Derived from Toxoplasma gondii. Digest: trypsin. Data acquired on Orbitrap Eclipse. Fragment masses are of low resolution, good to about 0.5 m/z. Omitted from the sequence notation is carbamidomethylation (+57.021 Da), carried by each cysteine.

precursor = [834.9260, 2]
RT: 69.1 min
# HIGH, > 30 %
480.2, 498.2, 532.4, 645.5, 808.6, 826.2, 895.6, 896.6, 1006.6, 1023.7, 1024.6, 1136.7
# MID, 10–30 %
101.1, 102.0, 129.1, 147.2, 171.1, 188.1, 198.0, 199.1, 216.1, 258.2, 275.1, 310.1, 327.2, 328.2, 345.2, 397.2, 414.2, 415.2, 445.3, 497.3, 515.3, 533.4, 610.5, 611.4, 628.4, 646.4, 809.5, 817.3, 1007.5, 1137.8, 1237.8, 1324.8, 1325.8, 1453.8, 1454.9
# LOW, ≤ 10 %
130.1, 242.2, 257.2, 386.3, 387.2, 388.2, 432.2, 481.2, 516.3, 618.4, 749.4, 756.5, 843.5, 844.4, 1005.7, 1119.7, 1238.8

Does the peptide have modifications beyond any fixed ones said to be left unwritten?
No.

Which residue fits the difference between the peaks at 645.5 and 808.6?
Observed difference: 163.1. Matching residue: tyrosine (Y). Residue mass: 163.1.

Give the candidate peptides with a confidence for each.
QSESTLQSYISGLQK
Assignment confidence: high, 99%
Other possibilities: nothing close

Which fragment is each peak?
101.1  a1
147.2  y1
188.1  a2
199.1  b2-NH3
216.1  b2
257.2  y2-H2O
275.1  y2
327.2  b3-H2O
328.2  b3-NH3
345.2  b3
414.2  b4-H2O
415.2  b4-NH3
432.2  b4
445.3  y4
515.3  b5-H2O
532.4  y5
618.4  a6
628.4  b6-H2O or y6-NH3
645.5  y6
646.4  b6
756.5  b7-H2O
808.6  y7
809.5  y7 iso1
826.2  precursor-H2O²⁺
843.5  b8-H2O
895.6  y8
896.6  y8 iso1
1006.6  b9-H2O or y9-NH3
1023.7  y9
1119.7  y10-NH3 or b10-H2O
1136.7  y10
1137.8  y10 iso1
1237.8  y11
1238.8  y11 iso1
1324.8  y12
1325.8  y12 iso1
1453.8  y13
1454.9  y13 iso1

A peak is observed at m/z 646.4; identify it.
Peak m/z 646.4 -> b6: the first 6 residues (QSESTL), charge 1+.

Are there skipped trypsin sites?
The peptide contains none.

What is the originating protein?
Uncharacterized protein (TGME49_244470, S8GFE9), residues 1437 to 1451.